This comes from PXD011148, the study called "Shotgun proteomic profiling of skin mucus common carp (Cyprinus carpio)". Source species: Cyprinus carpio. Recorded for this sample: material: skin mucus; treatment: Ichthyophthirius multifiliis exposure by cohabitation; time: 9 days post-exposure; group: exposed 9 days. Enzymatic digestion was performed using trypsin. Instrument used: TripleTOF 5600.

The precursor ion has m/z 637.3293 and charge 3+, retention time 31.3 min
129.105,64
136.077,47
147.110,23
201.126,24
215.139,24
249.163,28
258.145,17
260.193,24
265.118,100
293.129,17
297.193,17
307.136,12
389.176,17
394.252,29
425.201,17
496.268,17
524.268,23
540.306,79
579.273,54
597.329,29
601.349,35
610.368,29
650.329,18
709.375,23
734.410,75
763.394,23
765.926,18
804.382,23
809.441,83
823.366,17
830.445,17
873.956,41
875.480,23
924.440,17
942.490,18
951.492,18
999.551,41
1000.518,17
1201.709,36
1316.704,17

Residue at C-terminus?
Lysine (K)

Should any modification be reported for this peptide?
No modification to report.

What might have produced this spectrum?
YESLTDPTKLDSGKDLK, probability 99%

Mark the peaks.
136.077 -> imm Y; 260.193 -> y2; 265.118 -> a2; 601.349 -> y11^2; 709.375 -> y13^2; 765.926 -> y14^2; 809.441 -> y15^2; 873.956 -> y16^2; 875.480 -> y8; 1316.704 -> y12

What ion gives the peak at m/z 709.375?
m/z 709.375 is y13^2: the last 13 residues (TDPTKLDSGKDLK), charge 2+.

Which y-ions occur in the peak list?
y2, y8, y11, y12, y13, y14, y15 and y16.